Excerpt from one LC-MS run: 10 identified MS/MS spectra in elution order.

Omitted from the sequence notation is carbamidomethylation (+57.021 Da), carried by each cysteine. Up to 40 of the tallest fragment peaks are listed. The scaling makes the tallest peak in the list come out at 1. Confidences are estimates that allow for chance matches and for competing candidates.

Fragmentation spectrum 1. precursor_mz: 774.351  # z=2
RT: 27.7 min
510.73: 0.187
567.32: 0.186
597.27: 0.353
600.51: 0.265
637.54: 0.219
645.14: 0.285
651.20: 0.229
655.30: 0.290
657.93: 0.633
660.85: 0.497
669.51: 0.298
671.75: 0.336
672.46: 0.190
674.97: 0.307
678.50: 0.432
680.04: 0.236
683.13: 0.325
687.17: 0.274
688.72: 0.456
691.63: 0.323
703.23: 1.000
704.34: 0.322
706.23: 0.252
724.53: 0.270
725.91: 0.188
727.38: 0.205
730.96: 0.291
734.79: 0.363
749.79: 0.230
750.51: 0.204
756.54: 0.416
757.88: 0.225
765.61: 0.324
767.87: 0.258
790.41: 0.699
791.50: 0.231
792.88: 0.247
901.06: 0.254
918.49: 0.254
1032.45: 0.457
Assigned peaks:
703.23 y7
790.41 y8 +S
918.49 y9 +Q
1032.45 y10 +N
765.61 precursor-H2O++
704.34 y7 isotope
791.50 y8 isotope
Best hit: ASLDENQSPTSGGER
Posterior probability: 90%
Modifications: none

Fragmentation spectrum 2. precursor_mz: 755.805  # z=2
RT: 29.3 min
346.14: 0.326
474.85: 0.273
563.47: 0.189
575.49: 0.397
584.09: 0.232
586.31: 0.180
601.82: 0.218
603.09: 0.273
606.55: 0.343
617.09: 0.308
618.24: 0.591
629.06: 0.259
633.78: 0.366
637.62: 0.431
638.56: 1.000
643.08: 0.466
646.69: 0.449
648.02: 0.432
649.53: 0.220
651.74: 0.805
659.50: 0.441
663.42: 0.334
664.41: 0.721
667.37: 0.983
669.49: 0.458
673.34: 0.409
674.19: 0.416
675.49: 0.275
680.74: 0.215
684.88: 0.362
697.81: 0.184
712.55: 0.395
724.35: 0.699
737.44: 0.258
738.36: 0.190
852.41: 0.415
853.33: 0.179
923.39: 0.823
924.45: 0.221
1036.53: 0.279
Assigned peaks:
737.44 y7
852.41 y8 +D
923.39 y9 +A
1036.53 y10 +L
346.14 b3 +DDD
853.33 y8 isotope
924.45 y9 isotope
Best hit: DDDELADASDSETK
Posterior probability: 90%
Modifications: none

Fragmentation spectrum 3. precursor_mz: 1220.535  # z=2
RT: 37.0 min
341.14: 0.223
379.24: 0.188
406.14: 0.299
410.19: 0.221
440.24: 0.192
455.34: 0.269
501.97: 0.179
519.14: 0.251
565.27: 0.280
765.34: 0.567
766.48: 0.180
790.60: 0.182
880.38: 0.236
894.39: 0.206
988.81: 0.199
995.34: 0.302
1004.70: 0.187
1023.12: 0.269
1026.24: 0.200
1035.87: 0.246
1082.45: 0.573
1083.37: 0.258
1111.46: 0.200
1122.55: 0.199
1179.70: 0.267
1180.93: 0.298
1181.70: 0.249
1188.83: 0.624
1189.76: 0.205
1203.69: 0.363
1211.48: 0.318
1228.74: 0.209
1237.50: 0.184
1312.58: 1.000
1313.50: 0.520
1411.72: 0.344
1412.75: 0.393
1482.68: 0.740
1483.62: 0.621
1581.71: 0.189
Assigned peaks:
379.24 y3 +GFR
565.27 y5 +GE
765.34 y7 +AE
880.38 y8 +D
995.34 y9 +D
1082.45 y10 +S
1312.58 y12 +TE
1411.72 y13 +V
1482.68 y14 +A
1581.71 y15 +V
519.14 b5
1111.46 b11-NH3
766.48 y7 isotope
1083.37 y10 isotope
1313.50 y12 isotope
1483.62 y14 isotope
Best hit: ISGNM[+15.9949]PNEVAVTESDDAEGEGFR
Posterior probability: 99%
Modifications: oxidation on M5

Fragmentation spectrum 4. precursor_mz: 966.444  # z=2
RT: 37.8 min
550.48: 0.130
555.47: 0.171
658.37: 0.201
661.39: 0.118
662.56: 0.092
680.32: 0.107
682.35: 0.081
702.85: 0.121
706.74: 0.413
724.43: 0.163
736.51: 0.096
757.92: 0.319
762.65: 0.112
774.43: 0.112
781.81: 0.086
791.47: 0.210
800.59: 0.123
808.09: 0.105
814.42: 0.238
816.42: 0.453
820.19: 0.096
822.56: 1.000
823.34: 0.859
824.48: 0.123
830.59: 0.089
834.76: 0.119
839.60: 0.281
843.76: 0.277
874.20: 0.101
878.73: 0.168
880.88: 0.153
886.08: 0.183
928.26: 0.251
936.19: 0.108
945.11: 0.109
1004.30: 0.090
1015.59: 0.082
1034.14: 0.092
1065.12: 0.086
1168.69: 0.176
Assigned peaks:
658.37 y6
1015.59 y9 +ELD
822.56 y15++
706.74 b13++
Best hit: SSNPPFTSVELDHSDSGR
Posterior probability: 90%
Modifications: none

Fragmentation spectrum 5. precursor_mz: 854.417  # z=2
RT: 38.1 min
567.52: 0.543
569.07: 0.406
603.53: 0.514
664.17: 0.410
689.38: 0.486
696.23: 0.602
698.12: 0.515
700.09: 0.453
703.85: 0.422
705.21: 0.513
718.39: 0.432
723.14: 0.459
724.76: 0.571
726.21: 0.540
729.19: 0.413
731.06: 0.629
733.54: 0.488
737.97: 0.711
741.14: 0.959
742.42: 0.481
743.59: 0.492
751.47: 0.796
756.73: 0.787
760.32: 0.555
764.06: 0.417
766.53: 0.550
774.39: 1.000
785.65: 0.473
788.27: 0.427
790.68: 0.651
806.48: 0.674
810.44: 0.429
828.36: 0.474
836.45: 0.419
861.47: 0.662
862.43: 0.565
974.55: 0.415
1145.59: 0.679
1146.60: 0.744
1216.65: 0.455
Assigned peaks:
603.53 y5
774.39 y7 +GN
861.47 y8 +S
974.55 y9 +I
1145.59 y11 +GN
1216.65 y12 +A
Best hit: DM[+15.9949]QTAGNISGNLETIK
Posterior probability: 90%
Modifications: oxidation on M2

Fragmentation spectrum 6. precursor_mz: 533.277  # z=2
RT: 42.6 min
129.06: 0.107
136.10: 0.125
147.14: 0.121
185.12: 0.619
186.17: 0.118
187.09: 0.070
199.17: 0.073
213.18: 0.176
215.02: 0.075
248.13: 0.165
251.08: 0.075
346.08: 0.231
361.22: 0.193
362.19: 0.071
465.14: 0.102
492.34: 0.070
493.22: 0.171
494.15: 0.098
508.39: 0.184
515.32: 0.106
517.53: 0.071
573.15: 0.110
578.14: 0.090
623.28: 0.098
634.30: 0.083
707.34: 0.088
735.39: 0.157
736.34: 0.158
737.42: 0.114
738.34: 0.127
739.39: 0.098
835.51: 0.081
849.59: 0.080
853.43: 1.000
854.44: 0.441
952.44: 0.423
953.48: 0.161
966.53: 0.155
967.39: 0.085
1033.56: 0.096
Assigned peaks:
147.14 y1 +K
248.13 y2 +T
361.22 y3 +L
508.39 y4 +F
623.28 y5 +D
738.34 y6 +D
853.43 y7 +D
952.44 y8 +V
213.18 b2 +LV
129.06 y1-H2O
185.12 a2
854.44 y7 isotope
953.48 y8 isotope
Best hit: LVDDDFLTK
Posterior probability: 99%
Modifications: none

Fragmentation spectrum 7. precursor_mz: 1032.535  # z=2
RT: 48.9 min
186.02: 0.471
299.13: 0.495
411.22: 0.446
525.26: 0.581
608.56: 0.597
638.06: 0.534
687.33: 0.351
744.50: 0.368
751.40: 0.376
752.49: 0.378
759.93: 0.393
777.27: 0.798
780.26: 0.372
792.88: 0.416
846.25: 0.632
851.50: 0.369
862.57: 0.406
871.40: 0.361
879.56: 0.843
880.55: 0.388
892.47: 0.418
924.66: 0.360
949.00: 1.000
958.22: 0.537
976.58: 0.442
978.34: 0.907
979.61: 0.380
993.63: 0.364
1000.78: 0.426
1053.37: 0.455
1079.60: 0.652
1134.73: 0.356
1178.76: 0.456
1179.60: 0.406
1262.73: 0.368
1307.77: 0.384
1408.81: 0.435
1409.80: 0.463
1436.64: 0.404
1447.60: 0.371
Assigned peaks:
411.22 y3 +YTK
525.26 y4 +N
751.40 y6 +LI
879.56 y7 +Q
978.34 y8 +V
1079.60 y9 +T
1178.76 y10 +V
1307.77 y11 +E
1408.81 y12 +T
186.02 b2 +NA
299.13 b3 +I
880.55 y7 isotope
1179.60 y10 isotope
Best hit: NAIDNQTEVTVQLINYTK
Posterior probability: 99%
Modifications: none

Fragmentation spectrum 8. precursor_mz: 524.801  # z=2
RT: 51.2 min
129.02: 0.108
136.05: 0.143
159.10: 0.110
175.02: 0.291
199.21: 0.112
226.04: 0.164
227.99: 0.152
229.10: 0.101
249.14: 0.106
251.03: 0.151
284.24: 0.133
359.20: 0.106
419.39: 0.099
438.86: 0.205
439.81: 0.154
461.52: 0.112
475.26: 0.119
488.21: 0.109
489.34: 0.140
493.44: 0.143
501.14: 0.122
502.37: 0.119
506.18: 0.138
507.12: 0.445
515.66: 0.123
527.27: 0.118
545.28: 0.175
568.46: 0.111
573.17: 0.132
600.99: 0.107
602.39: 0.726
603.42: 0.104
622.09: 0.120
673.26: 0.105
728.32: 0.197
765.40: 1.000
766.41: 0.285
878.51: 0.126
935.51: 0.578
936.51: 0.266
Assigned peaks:
175.02 y1 +R
359.20 y3 +IA
545.28 y4 +W
602.39 y5 +G
765.40 y6 +Y
878.51 y7 +L
935.51 y8 +G
284.24 b3 +LGL
515.66 precursor-H2O++
136.05 Y immonium
159.10 W immonium
603.42 y5 isotope
766.41 y6 isotope
936.51 y8 isotope
Best hit: LGLYGWIAR
Posterior probability: 99%
Modifications: none

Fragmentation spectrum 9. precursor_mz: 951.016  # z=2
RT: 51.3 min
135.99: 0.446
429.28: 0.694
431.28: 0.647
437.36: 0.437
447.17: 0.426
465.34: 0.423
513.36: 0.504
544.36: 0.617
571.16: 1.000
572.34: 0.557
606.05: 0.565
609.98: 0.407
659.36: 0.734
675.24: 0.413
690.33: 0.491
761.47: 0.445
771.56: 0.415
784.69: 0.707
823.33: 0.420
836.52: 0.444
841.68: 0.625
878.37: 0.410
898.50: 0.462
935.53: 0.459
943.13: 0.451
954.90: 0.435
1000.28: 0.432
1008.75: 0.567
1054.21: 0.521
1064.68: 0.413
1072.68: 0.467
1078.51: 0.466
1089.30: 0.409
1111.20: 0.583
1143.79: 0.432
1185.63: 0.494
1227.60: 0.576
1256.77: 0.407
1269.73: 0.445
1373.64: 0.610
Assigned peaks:
431.28 y4
544.36 y5 +I
659.36 y6 +D
935.53 y8 +LY
1072.68 y9 +H
1185.63 y10 +L
1373.64 y12 +ST
429.28 b4
771.56 b14++
135.99 Y immonium
Best hit: MSPLVSTLHLYDIANVK
Posterior probability: 99%
Modifications: none

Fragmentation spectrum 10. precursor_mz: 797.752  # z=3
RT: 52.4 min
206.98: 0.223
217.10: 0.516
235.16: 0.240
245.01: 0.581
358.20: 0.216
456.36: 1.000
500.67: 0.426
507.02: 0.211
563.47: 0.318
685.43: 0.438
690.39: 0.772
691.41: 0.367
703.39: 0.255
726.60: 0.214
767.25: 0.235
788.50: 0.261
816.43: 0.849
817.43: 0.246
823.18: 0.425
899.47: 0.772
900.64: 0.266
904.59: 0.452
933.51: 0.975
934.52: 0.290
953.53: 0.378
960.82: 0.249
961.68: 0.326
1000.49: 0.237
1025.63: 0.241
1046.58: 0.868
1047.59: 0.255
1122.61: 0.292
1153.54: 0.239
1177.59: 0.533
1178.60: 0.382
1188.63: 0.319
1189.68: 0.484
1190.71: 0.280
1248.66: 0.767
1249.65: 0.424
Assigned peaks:
456.36 y4
690.39 y6 +PH
933.51 y8 +NE
1046.58 y9 +L
1177.59 y10 +M
1248.66 y11 +A
726.60 y21+++
507.02 b11-H2O++
563.47 b12-H2O++
691.41 y6 isotope
934.52 y8 isotope
1047.59 y9 isotope
1178.60 y10 isotope
1249.65 y11 isotope
Best hit: [+42.0106]-ATPM[+15.9949]VSSAGGLLAMLNEPHPVLK
Posterior probability: 90%
Also possible: ILPFLYTLNYEAHMTGAPIAR [5%]
Modifications: acetylation on the N-terminus and oxidation on M4

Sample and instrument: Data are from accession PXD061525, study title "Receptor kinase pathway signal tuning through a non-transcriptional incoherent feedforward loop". Sample from Arabidopsis thaliana. The study asks how CLE45 peptide signalling through the receptor kinase BAM3 regulates its downstream effector MAKR5 in Arabidopsis vascular development. MAKR5-GFP was immunoprecipitated from wild-type or bam3-2 backgrounds after mock or CLE45 treatment in three experiments (roots, seedlings, VISUAL-assay cotyledons). Interactors and MAKR5 phosphorylation were analysed by LC-MS/MS. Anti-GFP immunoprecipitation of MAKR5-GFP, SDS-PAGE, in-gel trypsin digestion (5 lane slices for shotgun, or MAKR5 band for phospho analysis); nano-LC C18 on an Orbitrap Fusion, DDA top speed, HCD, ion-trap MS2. Conditions of this sample: treatment: CLE45 peptide; material: roots; dose: 20 nM; time: 3 h treatment; extract: anti-GFP immunoprecipitate, gel lane 15-250 kDa. Proteins were subjected to digestion with trypsin. Instrument for these spectra: Orbitrap Fusion. MS2 resolution: low (0.5 m/z tolerance).